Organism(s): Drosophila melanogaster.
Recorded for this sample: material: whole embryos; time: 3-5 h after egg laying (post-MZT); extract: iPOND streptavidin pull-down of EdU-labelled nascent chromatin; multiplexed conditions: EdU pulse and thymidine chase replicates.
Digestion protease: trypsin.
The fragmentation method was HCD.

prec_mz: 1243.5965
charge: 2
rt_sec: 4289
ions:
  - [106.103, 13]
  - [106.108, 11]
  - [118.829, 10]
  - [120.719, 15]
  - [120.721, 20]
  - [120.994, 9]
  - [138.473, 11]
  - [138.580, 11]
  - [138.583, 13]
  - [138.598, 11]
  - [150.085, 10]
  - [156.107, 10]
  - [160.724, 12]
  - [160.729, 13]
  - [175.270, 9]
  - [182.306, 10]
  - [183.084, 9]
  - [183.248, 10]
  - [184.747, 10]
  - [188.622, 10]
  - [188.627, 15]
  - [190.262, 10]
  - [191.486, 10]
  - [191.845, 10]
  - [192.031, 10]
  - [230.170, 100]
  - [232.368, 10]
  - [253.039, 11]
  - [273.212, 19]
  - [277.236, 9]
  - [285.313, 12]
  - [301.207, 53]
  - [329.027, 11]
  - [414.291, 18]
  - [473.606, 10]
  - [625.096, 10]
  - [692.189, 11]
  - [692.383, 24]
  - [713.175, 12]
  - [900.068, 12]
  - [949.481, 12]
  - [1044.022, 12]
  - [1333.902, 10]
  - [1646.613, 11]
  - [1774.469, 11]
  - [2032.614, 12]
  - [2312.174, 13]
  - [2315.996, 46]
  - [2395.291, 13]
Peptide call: (+229.16)-ALYDEQGVIDDDDESESK(+229.16) (0.60)
Neutral mass: 2485.178 Da
Marked peaks:
| m/z | ion |
|---|---|
| 230.170 | cleaved tag |
| 273.212 | a1 |
| 301.207 | b1 |
| 414.291 | b2 |
| 692.383 | b4 |
| 949.481 | b6 |